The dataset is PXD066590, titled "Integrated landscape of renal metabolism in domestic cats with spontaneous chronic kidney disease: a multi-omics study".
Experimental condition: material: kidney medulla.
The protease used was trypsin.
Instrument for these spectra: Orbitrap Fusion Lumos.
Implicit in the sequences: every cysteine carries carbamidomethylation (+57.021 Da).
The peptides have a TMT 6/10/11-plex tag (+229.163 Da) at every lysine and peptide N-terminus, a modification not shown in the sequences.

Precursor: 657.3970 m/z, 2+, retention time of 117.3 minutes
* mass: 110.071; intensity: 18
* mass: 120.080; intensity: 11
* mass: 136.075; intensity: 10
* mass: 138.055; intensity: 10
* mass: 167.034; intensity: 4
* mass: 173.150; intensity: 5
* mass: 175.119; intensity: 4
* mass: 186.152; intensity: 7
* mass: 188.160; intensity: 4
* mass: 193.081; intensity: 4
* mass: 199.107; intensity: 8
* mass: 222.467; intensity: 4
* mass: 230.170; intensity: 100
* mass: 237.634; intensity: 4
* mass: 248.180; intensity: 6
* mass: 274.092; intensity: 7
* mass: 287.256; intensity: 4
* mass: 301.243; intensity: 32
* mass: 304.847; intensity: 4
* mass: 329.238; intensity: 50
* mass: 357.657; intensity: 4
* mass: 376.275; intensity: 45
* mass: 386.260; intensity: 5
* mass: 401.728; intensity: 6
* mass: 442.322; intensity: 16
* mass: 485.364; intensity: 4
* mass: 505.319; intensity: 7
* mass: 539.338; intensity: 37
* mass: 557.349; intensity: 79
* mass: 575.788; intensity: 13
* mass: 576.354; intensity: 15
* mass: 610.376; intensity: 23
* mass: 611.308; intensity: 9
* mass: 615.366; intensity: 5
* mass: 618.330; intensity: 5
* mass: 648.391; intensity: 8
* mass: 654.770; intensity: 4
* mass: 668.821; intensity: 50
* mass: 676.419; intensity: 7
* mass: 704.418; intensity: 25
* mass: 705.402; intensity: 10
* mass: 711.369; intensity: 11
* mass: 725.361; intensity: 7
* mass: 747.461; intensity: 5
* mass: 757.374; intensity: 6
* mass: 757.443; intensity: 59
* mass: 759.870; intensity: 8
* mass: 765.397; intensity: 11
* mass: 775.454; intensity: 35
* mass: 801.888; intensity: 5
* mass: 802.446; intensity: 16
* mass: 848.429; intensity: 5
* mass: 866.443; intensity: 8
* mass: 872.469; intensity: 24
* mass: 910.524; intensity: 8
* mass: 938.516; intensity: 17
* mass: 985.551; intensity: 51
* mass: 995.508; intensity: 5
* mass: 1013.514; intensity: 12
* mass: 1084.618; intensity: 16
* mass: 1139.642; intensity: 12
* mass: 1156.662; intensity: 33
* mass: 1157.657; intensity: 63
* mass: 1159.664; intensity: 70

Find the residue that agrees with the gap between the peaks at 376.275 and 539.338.
The observed gap, 163.063, agrees with the residue mass of tyrosine (Y), 163.063.

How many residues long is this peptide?
The peptide has 7 residues.

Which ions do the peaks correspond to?
Imm-F 120.080; Imm-Y 136.075; intact tag 230.170; a1 301.243; b1 329.238; y1 376.275; b2 442.322; y2 539.338; b3 557.349; y3 610.376; precursor-H2O++ 648.391; a4 676.419; b4 704.418; a5 747.461; y4 757.443; b5 775.454; y5 872.469; a6 910.524; b6 938.516; y6 985.551

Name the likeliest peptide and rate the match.
#1 VLDFAYK	secure

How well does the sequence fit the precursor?
The theoretical value, m/z 657.3971, yields a relative error of -0.2 ppm.

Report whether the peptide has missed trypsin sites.
It has none.

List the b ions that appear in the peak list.
b1, b2, b3, b4, b5 and b6.

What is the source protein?
Malic enzyme (ME3, A0ABI7YKI8), residues 650 to 656.